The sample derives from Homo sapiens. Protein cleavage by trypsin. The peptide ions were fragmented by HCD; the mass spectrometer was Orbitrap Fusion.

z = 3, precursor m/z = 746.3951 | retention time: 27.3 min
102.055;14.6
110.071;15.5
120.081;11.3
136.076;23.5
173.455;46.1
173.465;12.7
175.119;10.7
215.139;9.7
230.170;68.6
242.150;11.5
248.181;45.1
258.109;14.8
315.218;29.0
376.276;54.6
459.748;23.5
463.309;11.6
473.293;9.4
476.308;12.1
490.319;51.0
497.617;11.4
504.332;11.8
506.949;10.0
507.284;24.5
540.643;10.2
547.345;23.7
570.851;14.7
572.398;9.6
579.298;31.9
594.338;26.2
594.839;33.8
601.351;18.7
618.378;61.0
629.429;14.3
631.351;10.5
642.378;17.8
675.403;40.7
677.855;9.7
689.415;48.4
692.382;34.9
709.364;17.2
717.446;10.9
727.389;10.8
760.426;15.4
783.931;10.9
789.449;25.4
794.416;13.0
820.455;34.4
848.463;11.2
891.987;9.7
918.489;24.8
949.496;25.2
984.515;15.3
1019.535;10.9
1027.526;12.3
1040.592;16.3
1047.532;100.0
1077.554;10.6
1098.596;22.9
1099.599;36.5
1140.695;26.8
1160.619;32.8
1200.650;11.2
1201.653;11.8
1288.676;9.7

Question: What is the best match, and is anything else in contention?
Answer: [+229.1629]-VFAQNEEIQEMAQNK[+229.1629]
Confidence: confident

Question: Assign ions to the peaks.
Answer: {"102.055": "Imm-E", "120.081": "Imm-F", "230.170": "intact tag", "242.150": "internal-IQ", "258.109": "internal-QE", "376.276": "y1", "473.293": "y2-NH3", "476.308": "b2", "490.319": "y2", "547.345": "b3", "601.351": "y3-NH3", "618.378": "y3", "675.403": "b4", "689.415": "y4", "789.449": "b5", "820.455": "y5", "918.489": "b6", "949.496": "y6", "1019.535": "a7", "1047.532": "b7", "1077.554": "y7", "1160.619": "b8", "1288.676": "b9"}